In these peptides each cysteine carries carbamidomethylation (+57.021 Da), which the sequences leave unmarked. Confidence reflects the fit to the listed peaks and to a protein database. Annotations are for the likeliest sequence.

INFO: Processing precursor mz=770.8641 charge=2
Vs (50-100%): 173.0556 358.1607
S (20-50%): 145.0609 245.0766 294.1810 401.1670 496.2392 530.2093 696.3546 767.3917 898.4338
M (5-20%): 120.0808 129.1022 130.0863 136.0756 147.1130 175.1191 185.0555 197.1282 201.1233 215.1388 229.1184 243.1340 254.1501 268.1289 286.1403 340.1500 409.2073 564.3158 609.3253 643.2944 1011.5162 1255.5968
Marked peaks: Imm-F = 120.08, y1-H2O = 129.10, y1-NH3 = 130.09, a1 = 145.06, y1 = 147.11, b1 = 173.06, int. SL = 201.12, int. EL-CO = 215.14, int. LD = 229.12, int. EL = 243.13, int. DE = 245.08, b2-H2O = 268.13, b2 = 286.14, y2 = 294.18, int. LDE-H2O = 340.15, int. LDE = 358.16, b3 = 401.17, y3 = 409.21, y4 = 496.24, b4 = 530.21, y5 = 609.33, b5 = 643.29, y6 = 696.35, y7 = 767.39, y8 = 898.43, y9 = 1011.52, y11 = 1255.60
Peptide: [Carbamyl]-ELDELMASLSDFK (prob. 99%)
Molecular formula: C66H105N15O25S
Theoretical neutral mass: 1539.7127 Da
Precursor error: +0.6 ppm
Bond coverage: 12 of 12
Source protein: Paxillin (PXN, P49023)
Position in protein: 265-277
Protein's organism: Homo sapiens
Measured neutral mass: 1539.714 Da
Order not shown by the fragments: none

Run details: Source species: Homo sapiens. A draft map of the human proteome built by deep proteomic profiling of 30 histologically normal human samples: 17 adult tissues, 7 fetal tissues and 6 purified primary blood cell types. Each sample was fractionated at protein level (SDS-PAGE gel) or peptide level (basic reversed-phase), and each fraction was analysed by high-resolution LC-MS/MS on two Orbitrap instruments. Sample conditions: clinical group: histologically normal; time: adult; material: CD4+ T cells; extract: basic reversed-phase peptide fractionation; method: basic reversed-phase fractionation, LTQ Orbitrap Elite; fraction: 22. Proteins were subjected to digestion with trypsin. Fragmentation mode: HCD.